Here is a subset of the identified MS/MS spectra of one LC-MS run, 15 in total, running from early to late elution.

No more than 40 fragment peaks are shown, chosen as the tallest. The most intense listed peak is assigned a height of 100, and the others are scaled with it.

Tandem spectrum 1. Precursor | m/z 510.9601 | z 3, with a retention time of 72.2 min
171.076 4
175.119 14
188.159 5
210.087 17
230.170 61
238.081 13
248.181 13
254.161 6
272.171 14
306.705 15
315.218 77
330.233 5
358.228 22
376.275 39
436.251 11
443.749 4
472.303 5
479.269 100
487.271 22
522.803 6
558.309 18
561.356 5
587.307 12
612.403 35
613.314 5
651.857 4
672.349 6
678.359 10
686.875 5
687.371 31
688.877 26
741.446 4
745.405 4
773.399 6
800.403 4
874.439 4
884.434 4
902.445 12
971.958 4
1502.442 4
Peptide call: [TMT6plex]-QEANTEPRK[TMT6plex] (firm)
Fragment assignments: 376.275 [y1] | 315.218 [y3^2+] | 522.803 [y7^2+] | 358.228 [b1] | 487.271 [b2] | 558.309 [b3] | 672.349 [b4] | 773.399 [b5] | 902.445 [b6] | 612.403 [y3-NH3] | 306.705 [y3-NH3^2+] | 741.446 [y4-NH3] | 884.434 [b6-H2O] | 330.233 [a1] | 745.405 [a5] | 254.161 [int PR] | 230.170 [tag ion]

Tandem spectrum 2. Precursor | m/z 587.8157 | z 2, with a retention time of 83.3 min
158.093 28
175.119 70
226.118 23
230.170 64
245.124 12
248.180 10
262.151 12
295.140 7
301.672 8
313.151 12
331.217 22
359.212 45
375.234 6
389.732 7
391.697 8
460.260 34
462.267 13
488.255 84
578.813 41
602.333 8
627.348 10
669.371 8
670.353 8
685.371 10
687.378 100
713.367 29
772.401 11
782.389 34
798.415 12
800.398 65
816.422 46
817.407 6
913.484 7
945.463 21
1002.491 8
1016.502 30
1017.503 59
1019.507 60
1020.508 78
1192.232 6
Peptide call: [TMT6plex]-EEPQSISR (firm)
Fragment assignments: 175.119 [y1] | 262.151 [y2] | 375.234 [y3] | 462.267 [y4] | 687.378 [y6] | 816.422 [y7] | 359.212 [b1] | 488.255 [b2] | 713.367 [b4] | 800.398 [b5] | 913.484 [b6] | 158.093 [y1-NH3] | 245.124 [y2-NH3] | 669.371 [y6-H2O] | 670.353 [y6-NH3] | 798.415 [y7-H2O] | 782.389 [b5-H2O] | 331.217 [a1] | 460.260 [a2] | 685.371 [a4] | 772.401 [a5] | 578.813 [precursor-H2O^2+] | 226.118 [int PQ] | 295.140 [int PQS-H2O] | 313.151 [int PQS] | 230.170 [tag ion]

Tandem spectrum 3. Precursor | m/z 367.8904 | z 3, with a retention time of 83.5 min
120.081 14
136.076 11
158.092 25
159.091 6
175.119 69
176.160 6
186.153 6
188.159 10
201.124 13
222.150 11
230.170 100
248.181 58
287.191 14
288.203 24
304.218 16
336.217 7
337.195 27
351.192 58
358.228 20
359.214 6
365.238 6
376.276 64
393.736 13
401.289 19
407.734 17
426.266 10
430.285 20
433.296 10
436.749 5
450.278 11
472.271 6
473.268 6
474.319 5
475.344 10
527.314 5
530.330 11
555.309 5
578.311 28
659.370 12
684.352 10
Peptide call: [TMT6plex]-GREELLR (firm)
Fragment assignments: 175.119 [y1] | 288.203 [y2] | 401.289 [y3] | 530.330 [y4] | 659.370 [y5] | 287.191 [b1] | 222.150 [b2^2+] | 351.192 [b4^2+] | 407.734 [b5^2+] | 158.092 [y1-NH3] | 426.266 [b2-NH3] | 555.309 [b3-NH3] | 684.352 [b4-NH3] | 230.170 [tag ion]

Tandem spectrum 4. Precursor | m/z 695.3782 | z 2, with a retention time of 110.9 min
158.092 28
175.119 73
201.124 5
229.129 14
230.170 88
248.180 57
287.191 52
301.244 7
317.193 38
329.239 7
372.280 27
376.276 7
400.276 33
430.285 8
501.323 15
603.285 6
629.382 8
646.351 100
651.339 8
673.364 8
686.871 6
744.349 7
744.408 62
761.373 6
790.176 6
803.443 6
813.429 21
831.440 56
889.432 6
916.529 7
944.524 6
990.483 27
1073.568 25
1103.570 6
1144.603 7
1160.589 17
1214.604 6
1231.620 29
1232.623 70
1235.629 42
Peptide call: [TMT6plex]-GITQDSIEAAR (firm)
Fragment assignments: 175.119 [y1] | 317.193 [y3] | 646.351 [y6] | 761.373 [y7] | 889.432 [y8] | 990.483 [y9] | 1103.570 [y10] | 287.191 [b1] | 400.276 [b2] | 501.323 [b3] | 629.382 [b4] | 744.408 [b5] | 831.440 [b6] | 944.524 [b7] | 1073.568 [b8] | 1144.603 [b9] | 158.092 [y1-NH3] | 229.129 [y2-NH3] | 744.349 [y7-NH3] | 813.429 [b6-H2O] | 372.280 [a2] | 803.443 [a6] | 916.529 [a7] | 686.871 [precursor-NH3^2+] | 201.124 [int SI] | 230.170 [tag ion]

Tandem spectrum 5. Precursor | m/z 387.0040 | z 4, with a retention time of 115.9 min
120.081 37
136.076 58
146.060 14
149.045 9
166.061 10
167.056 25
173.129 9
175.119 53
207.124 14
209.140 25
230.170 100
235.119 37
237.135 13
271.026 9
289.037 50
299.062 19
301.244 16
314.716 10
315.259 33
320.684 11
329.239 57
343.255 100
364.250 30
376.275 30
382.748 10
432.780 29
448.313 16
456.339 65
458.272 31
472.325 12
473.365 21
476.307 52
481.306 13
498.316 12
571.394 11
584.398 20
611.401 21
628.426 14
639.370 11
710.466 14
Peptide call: [TMT6plex]-ILQPHVIALRR (firm)
Fragment assignments: 175.119 [y1] | 628.426 [y5] | 314.716 [y5^2+] | 364.250 [y6^2+] | 432.780 [y7^2+] | 481.306 [y8^2+] | 343.255 [b1] | 456.339 [b2] | 584.398 [b3] | 498.316 [y4-NH3] | 611.401 [y5-NH3] | 710.466 [y6-NH3] | 315.259 [a1] | 382.748 [precursor-NH3^4+] | 230.170 [tag ion]

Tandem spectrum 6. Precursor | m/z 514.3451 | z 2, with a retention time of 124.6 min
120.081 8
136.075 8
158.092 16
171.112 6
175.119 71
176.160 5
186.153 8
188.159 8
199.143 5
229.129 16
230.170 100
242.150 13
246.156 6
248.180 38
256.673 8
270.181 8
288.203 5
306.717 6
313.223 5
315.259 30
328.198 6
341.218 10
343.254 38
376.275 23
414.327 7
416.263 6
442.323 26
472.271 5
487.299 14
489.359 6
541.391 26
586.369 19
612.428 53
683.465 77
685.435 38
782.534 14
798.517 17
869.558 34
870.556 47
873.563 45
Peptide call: [TMT6plex]-IVVAAVAR (firm)
Fragment assignments: 175.119 [y1] | 246.156 [y2] | 416.263 [y4] | 487.299 [y5] | 586.369 [y6] | 685.435 [y7] | 343.254 [b1] | 442.323 [b2] | 541.391 [b3] | 612.428 [b4] | 683.465 [b5] | 782.534 [b6] | 158.092 [y1-NH3] | 229.129 [y2-NH3] | 328.198 [y3-NH3] | 315.259 [a1] | 414.327 [a2] | 171.112 [int VA] | 199.143 [int VV] | 242.150 [int VAA] | 270.181 [int VVA] | 341.218 [int VVAA] | 230.170 [tag ion]

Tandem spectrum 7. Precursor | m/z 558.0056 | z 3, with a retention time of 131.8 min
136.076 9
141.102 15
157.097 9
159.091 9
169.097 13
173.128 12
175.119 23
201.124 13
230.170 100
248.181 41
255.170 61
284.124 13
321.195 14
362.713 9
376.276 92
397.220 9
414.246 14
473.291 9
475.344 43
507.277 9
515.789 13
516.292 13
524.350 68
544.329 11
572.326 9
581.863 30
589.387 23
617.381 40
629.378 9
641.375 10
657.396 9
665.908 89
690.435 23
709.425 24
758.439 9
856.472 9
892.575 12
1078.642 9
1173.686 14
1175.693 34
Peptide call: [Acetyl]-VLSPADK[TMT6plex]TNVK[TMT6plex] (firm)
Fragment assignments: 376.276 [y1] | 475.344 [y2] | 589.387 [y3] | 690.435 [y4] | 524.350 [y5^2+] | 581.863 [y6^2+] | 617.381 [y7^2+] | 665.908 [y8^2+] | 709.425 [y9^2+] | 255.170 [b2] | 657.396 [y8-NH3^2+] | 141.102 [int PA-CO] | 169.097 [int PA] | 173.128 [int LS-CO] | 201.124 [int LS] | 284.124 [int PAD] | 473.291 [int DK[TMT6plex]] | 544.329 [int ADK[TMT6plex]] | 856.472 [int PADK[TMT6plex]TN] | 230.170 [tag ion]

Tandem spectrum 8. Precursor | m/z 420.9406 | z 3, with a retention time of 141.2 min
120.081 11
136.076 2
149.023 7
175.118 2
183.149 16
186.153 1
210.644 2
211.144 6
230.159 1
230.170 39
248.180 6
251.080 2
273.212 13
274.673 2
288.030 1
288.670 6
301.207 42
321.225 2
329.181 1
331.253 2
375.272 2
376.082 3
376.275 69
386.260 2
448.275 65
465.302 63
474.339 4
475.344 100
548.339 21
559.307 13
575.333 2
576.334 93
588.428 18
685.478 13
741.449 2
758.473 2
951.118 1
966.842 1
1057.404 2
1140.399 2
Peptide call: [TMT6plex]-AFQPLVK[TMT6plex] (firm)
Fragment assignments: 376.275 [y1] | 475.344 [y2] | 588.428 [y3] | 685.478 [y4] | 301.207 [b1] | 448.275 [b2] | 576.334 [b3] | 559.307 [b3-NH3] | 273.212 [a1] | 548.339 [a3] | 183.149 [int PL-CO] | 211.144 [int PL] | 120.081 [immonium F] | 230.170 [tag ion]

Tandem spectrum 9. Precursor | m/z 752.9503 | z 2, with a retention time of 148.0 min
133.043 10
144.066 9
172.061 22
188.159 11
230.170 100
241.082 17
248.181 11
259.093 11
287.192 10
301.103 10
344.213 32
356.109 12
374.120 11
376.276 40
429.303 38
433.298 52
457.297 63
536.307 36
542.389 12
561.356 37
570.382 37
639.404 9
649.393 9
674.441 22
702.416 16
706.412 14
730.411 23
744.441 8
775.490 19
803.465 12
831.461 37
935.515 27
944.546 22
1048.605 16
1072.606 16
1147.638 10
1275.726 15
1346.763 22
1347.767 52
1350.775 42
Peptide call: [TMT6plex]-GGLLC[Carbamidomethyl]TLQGK[TMT6plex] (firm)
Fragment assignments: 376.276 [y1] | 433.298 [y2] | 561.356 [y3] | 674.441 [y4] | 775.490 [y5] | 935.515 [y6] | 1048.605 [y7] | 287.192 [b1] | 344.213 [b2] | 457.297 [b3] | 570.382 [b4] | 730.411 [b5] | 831.461 [b6] | 944.546 [b7] | 1072.606 [b8] | 429.303 [a3] | 542.389 [a4] | 702.416 [a5] | 803.465 [a6] | 744.441 [precursor-NH3^2+] | 133.043 [immonium C(cam)] | 230.170 [tag ion]

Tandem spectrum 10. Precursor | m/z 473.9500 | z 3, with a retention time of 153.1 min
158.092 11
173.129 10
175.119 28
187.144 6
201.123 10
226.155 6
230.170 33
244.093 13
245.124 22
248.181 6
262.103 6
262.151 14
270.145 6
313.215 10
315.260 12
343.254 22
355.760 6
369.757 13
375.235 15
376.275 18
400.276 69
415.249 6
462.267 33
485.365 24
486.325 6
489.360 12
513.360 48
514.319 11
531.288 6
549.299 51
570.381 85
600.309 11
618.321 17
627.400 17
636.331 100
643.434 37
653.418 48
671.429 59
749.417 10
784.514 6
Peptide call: [TMT6plex]-LGLGTLSSSLSR (firm)
Fragment assignments: 175.119 [y1] | 262.151 [y2] | 375.235 [y3] | 462.267 [y4] | 549.299 [y5] | 636.331 [y6] | 749.417 [y7] | 343.254 [b1] | 400.276 [b2] | 513.360 [b3] | 570.381 [b4] | 671.429 [b5] | 784.514 [b6] | 158.092 [y1-NH3] | 245.124 [y2-NH3] | 531.288 [y5-H2O] | 618.321 [y6-H2O] | 653.418 [b5-H2O] | 315.260 [a1] | 485.365 [a3] | 643.434 [a5] | 173.129 [int LS-CO] | 201.123 [int LS] | 244.093 [int SSS-H2O] | 262.103 [int SSS] | 230.170 [tag ion]

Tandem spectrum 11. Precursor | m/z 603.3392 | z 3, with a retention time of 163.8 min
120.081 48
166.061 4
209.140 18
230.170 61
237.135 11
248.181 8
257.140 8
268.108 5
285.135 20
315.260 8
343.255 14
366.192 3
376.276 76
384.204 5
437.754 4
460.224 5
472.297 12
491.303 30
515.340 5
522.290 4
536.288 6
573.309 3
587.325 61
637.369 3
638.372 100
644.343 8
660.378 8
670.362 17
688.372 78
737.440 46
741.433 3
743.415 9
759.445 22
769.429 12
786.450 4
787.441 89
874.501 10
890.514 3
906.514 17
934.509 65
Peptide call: [TMT6plex]-IEDTVFHVFDK[TMT6plex] (firm)
Fragment assignments: 376.276 [y1] | 491.303 [y2] | 638.372 [y3] | 737.440 [y4] | 874.501 [y5] | 437.754 [y5^2+] | 343.255 [b1] | 472.297 [b2] | 587.325 [b3] | 688.372 [b4] | 787.441 [b5] | 934.509 [b6] | 536.288 [b7^2+] | 670.362 [b4-H2O] | 769.429 [b5-H2O] | 315.260 [a1] | 660.378 [a4] | 759.445 [a5] | 906.514 [a6] | 209.140 [int HV-CO] | 237.135 [int HV] | 257.140 [int FH-CO] | 285.135 [int FH] | 384.204 [int VFH] | 120.081 [immonium F] | 230.170 [tag ion]

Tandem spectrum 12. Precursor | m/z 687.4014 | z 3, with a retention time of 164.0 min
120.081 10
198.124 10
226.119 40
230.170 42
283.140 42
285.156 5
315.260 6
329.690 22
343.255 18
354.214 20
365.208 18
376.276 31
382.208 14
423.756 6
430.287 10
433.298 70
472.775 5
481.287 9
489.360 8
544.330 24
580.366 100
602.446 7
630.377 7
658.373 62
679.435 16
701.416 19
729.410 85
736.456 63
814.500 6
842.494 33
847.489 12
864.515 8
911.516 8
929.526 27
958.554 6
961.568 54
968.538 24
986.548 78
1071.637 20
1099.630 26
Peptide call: [TMT6plex]-LSNNALSGLPQGVFGK[TMT6plex] (firm)
Fragment assignments: 376.276 [y1] | 433.298 [y2] | 580.366 [y3] | 679.435 [y4] | 736.456 [y5] | 864.515 [y6] | 961.568 [y7] | 481.287 [y7^2+] | 343.255 [b1] | 430.287 [b2] | 544.330 [b3] | 658.373 [b4] | 729.410 [b5] | 842.494 [b6] | 929.526 [b7] | 986.548 [b8] | 1099.630 [b9] | 847.489 [y6-NH3] | 472.775 [y7-NH3^2+] | 911.516 [b7-H2O] | 968.538 [b8-H2O] | 315.260 [a1] | 630.377 [a4] | 701.416 [a5] | 814.500 [a6] | 958.554 [a8] | 1071.637 [a9] | 198.124 [int PQ-CO] | 226.119 [int PQ] | 283.140 [int PQG] | 285.156 [int QGV] | 382.208 [int PQGV] | 120.081 [immonium F] | 230.170 [tag ion]

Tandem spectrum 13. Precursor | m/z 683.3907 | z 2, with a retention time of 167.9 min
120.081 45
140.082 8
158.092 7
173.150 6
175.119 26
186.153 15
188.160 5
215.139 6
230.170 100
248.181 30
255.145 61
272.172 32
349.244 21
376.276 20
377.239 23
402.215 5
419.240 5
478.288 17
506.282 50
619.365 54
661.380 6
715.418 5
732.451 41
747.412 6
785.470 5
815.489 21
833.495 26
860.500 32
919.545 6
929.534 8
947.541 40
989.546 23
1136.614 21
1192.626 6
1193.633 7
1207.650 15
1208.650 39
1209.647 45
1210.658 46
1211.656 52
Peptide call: [TMT6plex]-FELLTNFPR (firm)
Fragment assignments: 175.119 [y1] | 272.172 [y2] | 419.240 [y3] | 747.412 [y6] | 860.500 [y7] | 989.546 [y8] | 377.239 [b1] | 506.282 [b2] | 619.365 [b3] | 732.451 [b4] | 833.495 [b5] | 947.541 [b6] | 158.092 [y1-NH3] | 255.145 [y2-NH3] | 402.215 [y3-NH3] | 815.489 [b5-H2O] | 929.534 [b6-H2O] | 349.244 [a1] | 478.288 [a2] | 919.545 [a6] | 215.139 [int LT] | 120.081 [immonium F] | 230.170 [tag ion]

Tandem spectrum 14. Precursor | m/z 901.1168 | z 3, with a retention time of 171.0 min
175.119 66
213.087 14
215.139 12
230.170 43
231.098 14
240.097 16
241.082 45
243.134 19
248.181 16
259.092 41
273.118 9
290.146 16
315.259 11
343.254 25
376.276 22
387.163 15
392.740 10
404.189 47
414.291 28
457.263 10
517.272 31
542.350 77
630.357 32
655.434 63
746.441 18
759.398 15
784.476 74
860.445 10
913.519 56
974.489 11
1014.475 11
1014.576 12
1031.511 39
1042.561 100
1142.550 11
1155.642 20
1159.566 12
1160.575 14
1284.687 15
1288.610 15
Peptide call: [TMT6plex]-IAQLEEELEEEQGNTELINDR (firm)
Fragment assignments: 175.119 [y1] | 290.146 [y2] | 404.189 [y3] | 517.272 [y4] | 630.357 [y5] | 759.398 [y6] | 860.445 [y7] | 974.489 [y8] | 1031.511 [y9] | 1159.566 [y10] | 1288.610 [y11] | 343.254 [b1] | 414.291 [b2] | 542.350 [b3] | 655.434 [b4] | 784.476 [b5] | 913.519 [b6] | 1042.561 [b7] | 1155.642 [b8] | 1284.687 [b9] | 273.118 [y2-NH3] | 387.163 [y3-NH3] | 1014.475 [y9-NH3] | 1142.550 [y10-NH3] | 315.259 [a1] | 213.087 [int TE-H2O] | 215.139 [int LE-CO] | 231.098 [int TE] | 241.082 [int EE-H2O] | 243.134 [int LE] | 259.092 [int EE] | 457.263 [int TELI] | 230.170 [tag ion] | 1160.575 [y10 isotope]

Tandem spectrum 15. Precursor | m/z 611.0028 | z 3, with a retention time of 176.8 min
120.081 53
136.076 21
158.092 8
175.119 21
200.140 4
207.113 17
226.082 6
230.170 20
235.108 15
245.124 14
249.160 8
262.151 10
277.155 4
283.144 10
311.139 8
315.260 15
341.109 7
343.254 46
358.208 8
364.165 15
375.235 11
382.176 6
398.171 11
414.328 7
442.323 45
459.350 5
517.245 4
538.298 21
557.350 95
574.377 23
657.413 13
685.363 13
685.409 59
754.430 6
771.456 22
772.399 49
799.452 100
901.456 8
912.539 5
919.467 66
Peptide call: [TMT6plex]-LVDQNIFSFYLSR (firm)
Fragment assignments: 175.119 [y1] | 262.151 [y2] | 375.235 [y3] | 538.298 [y4] | 685.363 [y5] | 772.399 [y6] | 919.467 [y7] | 343.254 [b1] | 442.323 [b2] | 557.350 [b3] | 685.409 [b4] | 799.452 [b5] | 912.539 [b6] | 158.092 [y1-NH3] | 245.124 [y2-NH3] | 358.208 [y3-NH3] | 901.456 [y7-H2O] | 315.260 [a1] | 414.328 [a2] | 657.413 [a4] | 771.456 [a5] | 207.113 [int FS-CO] | 235.108 [int FS] | 249.160 [int YL-CO] | 277.155 [int YL] | 283.144 [int FY-CO] | 311.139 [int FY] | 364.165 [int FSF-H2O] | 382.176 [int FSF] | 398.171 [int SFY] | 120.081 [immonium F] | 136.076 [immonium Y] | 230.170 [tag ion]

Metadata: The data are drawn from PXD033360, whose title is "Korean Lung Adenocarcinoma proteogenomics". The sample originates from Homo sapiens. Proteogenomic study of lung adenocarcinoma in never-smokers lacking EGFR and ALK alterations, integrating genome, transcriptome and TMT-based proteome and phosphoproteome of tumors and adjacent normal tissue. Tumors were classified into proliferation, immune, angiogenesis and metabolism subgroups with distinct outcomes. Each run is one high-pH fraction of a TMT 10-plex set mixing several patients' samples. Experimental condition: material: lung tissue; clinical group: never-smoker lung adenocarcinoma without EGFR or ALK alteration; extract: tryptic peptides, high-pH reversed-phase fraction, global proteome; fraction: 24. The peptides come from proteins digested with trypsin. Setup: Q Exactive, HCD.